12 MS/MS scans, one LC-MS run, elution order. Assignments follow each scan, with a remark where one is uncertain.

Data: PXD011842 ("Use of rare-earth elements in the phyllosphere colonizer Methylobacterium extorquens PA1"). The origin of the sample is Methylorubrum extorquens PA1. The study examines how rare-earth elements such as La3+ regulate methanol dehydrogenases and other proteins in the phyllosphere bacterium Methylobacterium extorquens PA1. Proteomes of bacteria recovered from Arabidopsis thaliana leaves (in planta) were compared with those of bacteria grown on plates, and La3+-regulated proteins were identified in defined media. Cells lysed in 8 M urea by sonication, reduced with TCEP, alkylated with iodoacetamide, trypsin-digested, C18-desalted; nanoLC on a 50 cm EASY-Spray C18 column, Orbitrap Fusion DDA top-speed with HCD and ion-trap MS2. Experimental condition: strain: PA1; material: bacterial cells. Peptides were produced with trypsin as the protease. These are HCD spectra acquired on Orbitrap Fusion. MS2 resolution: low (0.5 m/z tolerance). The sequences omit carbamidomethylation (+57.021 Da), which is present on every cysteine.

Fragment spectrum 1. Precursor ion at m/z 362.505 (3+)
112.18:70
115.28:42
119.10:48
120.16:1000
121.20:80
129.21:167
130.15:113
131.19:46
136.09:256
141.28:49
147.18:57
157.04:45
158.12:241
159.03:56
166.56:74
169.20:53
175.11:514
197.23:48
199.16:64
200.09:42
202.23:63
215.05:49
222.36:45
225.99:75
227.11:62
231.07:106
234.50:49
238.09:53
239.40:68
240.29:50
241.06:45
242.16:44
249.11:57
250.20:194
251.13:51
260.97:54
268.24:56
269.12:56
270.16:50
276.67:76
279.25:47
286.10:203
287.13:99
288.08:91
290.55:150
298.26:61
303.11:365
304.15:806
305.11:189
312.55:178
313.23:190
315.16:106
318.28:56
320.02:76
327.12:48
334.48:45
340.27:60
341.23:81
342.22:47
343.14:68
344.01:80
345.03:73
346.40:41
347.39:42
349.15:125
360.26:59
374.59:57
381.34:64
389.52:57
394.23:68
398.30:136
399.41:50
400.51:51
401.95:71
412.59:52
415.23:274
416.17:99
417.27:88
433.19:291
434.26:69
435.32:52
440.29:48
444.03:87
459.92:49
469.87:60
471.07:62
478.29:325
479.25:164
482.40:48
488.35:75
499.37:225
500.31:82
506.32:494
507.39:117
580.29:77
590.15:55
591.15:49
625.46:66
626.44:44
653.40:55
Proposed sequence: none found
Observed mass: 1084.493 Da

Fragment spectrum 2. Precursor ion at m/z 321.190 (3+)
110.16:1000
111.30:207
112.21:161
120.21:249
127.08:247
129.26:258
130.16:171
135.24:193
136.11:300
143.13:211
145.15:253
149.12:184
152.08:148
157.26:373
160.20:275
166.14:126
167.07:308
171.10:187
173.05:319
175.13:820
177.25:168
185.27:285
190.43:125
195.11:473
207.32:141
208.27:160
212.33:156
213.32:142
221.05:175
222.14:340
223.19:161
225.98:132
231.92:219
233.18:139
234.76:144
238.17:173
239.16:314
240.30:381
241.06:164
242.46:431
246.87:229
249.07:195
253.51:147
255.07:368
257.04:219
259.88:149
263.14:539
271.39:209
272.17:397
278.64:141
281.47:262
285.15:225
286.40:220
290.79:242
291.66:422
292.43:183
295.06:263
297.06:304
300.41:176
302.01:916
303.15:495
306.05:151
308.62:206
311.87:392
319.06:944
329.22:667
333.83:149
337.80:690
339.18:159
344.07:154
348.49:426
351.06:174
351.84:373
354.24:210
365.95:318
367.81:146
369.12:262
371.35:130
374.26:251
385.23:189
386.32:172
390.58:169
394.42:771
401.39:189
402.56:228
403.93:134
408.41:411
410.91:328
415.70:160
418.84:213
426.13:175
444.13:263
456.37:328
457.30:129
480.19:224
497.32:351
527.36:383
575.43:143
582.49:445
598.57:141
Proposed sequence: no peptide assigned
Observed mass: 960.548 Da

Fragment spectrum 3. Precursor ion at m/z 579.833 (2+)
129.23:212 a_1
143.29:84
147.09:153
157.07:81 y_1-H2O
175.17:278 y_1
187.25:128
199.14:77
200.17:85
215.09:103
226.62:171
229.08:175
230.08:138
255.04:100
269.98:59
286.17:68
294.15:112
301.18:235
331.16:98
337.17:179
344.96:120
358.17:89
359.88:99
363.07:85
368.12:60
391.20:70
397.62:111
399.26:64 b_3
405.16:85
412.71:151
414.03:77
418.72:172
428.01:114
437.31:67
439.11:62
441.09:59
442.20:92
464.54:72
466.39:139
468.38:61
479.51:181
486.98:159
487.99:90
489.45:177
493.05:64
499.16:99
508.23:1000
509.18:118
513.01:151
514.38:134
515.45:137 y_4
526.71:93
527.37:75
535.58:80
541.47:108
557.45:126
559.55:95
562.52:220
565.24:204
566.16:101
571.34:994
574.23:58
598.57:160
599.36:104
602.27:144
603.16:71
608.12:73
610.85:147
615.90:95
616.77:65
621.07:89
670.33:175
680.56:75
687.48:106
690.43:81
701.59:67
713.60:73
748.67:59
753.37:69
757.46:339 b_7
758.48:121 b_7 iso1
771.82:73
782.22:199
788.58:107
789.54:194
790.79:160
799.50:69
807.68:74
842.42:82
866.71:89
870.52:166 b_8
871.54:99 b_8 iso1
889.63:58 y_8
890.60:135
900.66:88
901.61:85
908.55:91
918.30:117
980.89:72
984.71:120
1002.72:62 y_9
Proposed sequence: RLETSGLLNR
ID confidence: fair
Observed mass: 1157.651 Da

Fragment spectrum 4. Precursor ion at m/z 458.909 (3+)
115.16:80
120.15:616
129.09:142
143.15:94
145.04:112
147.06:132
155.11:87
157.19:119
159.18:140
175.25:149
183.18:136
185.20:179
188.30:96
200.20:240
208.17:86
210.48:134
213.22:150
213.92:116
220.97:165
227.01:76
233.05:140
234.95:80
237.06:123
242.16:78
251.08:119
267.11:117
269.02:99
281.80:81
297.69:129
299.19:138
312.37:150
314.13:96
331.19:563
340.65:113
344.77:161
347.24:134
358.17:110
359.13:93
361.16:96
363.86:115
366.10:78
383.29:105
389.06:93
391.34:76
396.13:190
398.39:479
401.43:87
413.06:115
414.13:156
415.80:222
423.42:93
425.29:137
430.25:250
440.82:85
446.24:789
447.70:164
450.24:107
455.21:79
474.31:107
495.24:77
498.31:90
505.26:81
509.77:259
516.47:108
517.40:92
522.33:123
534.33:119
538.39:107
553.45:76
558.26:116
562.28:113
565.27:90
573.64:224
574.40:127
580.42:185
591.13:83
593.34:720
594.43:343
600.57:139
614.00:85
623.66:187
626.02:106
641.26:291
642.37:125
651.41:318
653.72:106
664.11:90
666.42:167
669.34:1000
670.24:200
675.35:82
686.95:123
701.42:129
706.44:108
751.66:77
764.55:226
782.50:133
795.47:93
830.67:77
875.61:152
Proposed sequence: unknown
Observed mass: 1373.705 Da

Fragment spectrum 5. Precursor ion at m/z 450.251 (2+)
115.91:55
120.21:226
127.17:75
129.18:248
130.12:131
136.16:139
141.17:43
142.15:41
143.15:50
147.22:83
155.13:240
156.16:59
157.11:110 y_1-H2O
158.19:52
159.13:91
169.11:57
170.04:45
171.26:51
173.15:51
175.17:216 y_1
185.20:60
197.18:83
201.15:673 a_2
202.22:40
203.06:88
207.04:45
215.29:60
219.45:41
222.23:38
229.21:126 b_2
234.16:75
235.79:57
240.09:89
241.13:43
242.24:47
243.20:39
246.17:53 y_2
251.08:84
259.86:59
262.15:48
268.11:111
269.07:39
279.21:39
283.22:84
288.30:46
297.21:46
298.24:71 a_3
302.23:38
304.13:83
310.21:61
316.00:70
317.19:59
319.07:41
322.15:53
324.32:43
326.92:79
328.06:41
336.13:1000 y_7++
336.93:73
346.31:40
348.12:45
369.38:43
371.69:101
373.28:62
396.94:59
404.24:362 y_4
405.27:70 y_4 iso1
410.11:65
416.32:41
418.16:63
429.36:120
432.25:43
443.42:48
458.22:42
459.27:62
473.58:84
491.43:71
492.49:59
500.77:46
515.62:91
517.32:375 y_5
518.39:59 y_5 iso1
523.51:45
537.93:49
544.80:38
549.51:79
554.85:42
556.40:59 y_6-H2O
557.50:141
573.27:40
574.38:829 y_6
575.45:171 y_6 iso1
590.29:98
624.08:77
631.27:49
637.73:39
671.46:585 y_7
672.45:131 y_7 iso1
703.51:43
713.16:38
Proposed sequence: DIPGISAAR
ID confidence: firm
PTMs: none | Observed mass: 898.487 Da | Residues the ladder does not order: D1-I2, S6-A7

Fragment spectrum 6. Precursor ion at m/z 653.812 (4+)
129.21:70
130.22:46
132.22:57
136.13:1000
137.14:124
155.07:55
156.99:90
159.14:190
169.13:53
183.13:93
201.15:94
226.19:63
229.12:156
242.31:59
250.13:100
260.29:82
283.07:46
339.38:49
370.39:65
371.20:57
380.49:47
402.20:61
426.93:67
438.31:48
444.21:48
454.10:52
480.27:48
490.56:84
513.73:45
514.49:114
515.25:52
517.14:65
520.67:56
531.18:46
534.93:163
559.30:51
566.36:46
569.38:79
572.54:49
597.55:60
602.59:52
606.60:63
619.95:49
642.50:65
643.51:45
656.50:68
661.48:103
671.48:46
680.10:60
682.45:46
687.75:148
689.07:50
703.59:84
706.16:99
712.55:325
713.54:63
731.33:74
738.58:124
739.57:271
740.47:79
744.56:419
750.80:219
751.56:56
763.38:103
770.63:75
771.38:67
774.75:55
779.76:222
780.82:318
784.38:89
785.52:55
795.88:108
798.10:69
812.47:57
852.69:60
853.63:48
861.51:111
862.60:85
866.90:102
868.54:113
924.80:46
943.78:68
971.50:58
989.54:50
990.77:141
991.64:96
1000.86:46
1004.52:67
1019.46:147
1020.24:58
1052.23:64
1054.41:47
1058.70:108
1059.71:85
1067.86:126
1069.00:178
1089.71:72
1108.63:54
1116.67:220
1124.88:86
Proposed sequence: unidentified
Observed mass: 2611.219 Da

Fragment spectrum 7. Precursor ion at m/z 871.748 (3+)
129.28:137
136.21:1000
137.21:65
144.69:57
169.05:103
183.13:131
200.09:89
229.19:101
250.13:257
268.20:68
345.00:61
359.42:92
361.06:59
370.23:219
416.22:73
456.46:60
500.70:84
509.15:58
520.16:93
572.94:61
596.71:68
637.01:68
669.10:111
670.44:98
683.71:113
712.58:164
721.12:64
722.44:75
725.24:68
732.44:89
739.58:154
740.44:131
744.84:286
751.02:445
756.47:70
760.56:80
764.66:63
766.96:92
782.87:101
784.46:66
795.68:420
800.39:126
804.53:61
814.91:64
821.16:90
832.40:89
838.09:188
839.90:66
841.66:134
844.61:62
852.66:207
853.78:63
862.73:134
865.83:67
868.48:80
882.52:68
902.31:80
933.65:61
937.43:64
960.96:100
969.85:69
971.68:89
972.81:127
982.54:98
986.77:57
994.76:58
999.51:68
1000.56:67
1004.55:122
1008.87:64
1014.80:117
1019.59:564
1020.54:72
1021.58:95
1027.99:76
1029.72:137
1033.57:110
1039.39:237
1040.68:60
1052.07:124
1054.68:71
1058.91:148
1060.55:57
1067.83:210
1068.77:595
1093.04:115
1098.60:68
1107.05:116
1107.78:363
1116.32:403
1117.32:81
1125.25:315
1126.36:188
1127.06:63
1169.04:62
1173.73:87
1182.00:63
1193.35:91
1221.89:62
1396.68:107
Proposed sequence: no confident match
Observed mass: 2612.222 Da

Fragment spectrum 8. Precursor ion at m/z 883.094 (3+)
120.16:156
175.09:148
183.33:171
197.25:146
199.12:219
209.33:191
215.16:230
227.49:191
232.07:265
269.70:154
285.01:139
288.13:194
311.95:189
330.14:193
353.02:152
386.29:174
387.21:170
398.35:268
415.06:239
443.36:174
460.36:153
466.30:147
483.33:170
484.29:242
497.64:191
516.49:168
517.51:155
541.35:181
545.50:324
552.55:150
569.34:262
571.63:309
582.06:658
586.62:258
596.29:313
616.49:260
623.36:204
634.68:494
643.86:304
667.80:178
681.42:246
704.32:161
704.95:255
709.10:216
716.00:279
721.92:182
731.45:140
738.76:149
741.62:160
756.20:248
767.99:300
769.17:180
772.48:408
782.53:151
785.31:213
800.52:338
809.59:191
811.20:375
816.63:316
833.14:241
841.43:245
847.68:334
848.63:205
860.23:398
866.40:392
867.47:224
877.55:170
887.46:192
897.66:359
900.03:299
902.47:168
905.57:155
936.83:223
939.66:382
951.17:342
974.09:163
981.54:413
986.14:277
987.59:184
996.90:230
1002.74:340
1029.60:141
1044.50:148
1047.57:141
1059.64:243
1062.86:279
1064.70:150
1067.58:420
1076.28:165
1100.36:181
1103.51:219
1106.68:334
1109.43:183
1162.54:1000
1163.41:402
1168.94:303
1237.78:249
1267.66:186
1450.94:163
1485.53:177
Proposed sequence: no reliable match
Observed mass: 2646.260 Da

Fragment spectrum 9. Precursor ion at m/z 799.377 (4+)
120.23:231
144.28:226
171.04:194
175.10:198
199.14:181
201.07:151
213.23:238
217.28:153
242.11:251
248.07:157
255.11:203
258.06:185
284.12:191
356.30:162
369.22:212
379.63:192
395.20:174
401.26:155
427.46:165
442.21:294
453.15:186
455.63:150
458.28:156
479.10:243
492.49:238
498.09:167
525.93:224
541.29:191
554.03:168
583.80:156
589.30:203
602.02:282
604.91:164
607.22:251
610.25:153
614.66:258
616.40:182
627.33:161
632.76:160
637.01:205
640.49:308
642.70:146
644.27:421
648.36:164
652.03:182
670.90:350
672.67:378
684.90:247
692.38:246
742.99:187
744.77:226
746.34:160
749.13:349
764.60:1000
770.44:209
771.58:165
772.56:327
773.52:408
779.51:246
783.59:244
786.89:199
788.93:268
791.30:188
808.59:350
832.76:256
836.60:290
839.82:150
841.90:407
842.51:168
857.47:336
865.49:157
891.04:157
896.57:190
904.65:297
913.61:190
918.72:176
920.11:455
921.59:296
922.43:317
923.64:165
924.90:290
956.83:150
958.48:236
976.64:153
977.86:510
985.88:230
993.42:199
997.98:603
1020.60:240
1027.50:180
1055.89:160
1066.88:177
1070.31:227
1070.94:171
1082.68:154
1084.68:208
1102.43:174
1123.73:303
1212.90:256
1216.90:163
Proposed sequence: none found
Observed mass: 3193.479 Da

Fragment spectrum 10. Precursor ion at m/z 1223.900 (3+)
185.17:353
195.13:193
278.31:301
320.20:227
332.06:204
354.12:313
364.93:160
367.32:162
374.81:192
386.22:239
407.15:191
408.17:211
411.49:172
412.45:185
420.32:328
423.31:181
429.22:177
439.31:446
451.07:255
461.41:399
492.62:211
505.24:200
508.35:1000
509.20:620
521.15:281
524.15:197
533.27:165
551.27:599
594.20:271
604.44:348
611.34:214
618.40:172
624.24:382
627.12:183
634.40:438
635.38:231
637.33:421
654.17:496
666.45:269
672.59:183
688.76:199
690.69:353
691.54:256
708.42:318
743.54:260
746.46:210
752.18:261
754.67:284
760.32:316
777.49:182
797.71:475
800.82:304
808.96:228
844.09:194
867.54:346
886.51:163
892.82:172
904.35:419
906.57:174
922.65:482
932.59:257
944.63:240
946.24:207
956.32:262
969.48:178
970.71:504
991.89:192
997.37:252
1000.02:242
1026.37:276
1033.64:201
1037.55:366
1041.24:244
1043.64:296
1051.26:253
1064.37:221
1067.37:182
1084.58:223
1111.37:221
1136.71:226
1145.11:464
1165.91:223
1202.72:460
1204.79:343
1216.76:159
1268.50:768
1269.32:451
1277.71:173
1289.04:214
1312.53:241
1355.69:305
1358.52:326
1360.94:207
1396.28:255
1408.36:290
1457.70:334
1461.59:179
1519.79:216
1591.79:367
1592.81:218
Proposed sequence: no reliable match
Observed mass: 3668.678 Da

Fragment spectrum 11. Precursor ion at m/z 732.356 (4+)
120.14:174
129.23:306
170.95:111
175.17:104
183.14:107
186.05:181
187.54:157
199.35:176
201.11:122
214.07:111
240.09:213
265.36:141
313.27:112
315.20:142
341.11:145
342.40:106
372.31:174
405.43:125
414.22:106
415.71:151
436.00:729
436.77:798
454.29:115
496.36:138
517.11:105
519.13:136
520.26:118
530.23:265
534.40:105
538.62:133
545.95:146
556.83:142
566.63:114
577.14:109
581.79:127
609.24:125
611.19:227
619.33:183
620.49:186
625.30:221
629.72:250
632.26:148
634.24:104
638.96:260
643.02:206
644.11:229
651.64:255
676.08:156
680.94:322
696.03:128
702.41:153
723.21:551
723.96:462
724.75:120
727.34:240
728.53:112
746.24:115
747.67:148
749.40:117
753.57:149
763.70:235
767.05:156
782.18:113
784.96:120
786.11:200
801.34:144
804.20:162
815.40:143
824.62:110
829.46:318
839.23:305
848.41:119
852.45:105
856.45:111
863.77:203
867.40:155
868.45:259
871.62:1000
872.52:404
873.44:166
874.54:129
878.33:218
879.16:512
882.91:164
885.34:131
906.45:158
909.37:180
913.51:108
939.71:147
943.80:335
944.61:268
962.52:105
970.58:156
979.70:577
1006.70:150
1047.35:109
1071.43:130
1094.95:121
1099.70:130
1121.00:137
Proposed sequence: unidentified
Observed mass: 2925.395 Da

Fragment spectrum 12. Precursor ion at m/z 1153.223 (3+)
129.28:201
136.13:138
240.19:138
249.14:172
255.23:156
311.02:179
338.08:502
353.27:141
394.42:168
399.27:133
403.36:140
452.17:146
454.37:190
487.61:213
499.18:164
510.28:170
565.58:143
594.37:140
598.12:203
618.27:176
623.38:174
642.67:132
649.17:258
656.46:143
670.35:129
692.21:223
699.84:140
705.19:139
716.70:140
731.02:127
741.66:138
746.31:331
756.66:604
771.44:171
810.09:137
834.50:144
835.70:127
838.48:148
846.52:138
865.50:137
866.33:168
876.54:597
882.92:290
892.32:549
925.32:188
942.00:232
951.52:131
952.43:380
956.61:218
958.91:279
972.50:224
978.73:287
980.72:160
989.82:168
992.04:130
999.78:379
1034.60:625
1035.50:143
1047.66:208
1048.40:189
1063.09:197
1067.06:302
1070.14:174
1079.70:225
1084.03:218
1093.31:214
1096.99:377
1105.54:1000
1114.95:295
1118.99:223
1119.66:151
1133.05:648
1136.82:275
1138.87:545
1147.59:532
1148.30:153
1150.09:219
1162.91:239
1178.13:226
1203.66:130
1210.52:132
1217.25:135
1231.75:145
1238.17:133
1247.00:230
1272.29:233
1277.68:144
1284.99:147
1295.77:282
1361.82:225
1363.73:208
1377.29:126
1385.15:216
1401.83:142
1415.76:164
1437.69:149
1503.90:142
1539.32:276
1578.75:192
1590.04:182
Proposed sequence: not identified
Observed mass: 3456.647 Da